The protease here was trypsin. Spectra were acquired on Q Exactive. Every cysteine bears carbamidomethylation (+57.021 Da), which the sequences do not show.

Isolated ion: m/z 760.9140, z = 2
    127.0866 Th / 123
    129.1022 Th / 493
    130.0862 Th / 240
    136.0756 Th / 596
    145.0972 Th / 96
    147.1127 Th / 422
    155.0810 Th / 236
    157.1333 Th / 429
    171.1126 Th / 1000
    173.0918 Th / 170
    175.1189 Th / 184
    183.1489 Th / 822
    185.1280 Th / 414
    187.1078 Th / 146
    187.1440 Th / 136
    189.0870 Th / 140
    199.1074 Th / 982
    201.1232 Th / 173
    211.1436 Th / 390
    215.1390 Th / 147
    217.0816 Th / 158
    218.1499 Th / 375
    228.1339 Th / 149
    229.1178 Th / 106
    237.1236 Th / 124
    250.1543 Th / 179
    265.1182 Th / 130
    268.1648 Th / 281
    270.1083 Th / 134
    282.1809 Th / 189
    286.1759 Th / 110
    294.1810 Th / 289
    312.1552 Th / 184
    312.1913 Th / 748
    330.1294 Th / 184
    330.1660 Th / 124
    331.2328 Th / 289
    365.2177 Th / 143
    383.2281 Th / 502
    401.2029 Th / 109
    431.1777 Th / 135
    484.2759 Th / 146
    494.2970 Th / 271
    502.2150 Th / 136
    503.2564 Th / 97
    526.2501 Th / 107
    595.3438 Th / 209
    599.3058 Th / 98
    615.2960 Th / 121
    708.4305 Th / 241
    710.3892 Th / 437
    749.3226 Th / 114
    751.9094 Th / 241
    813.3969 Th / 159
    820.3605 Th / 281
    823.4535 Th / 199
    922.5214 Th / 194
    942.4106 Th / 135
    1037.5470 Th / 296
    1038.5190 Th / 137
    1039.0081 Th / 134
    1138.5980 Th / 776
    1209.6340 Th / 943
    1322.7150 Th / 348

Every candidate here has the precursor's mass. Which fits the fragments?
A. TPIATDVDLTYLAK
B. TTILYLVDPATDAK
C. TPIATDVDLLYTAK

Option A.

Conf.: very strong, 99%
Annotation:
  129.10 y1-H2O
  130.09 y1-NH3
  136.08 Y immonium
  147.11 y1
  157.13 int(IA-CO)
  171.11 a2
  183.15 int(PI-CO)
  185.13 int(IA)
  187.14 int(LT-CO)
  189.09 int(TD-CO)
  199.11 b2
  201.12 y2-NH3
  211.14 int(PI)
  215.14 int(LT)
  217.08 int(TD)
  218.15 y2
  229.12 int(DL)
  237.12 int(TY-CO)
  265.12 int(TY)
  282.18 int(PIA)
  294.18 b3-H2O
  312.16 int(DLT-H2O)
  312.19 b3
  330.13 int(DVD)
  330.17 int(DLT)
  331.23 y3
  365.22 b4-H2O
  383.23 b4
  401.20 int(IATD)
  431.18 int(TDVD)
  484.28 b5
  494.30 y4
  595.34 y5
  599.31 b6
  708.43 y6
  710.39 y13^2+
  751.91 parent-H2O^2+
  813.40 b8
  823.45 y7
  922.52 y8
  1037.55 y9
  1138.60 y10
  1209.63 y11
  1322.72 y12
Probably co-isolated: ATLLQSEKEEM[Oxidation]SVAMDQAER/3 at m/z 761.36, with b2 173.09, y1 175.12, b3 286.18, y4 503.26, y6 749.32, y7 820.36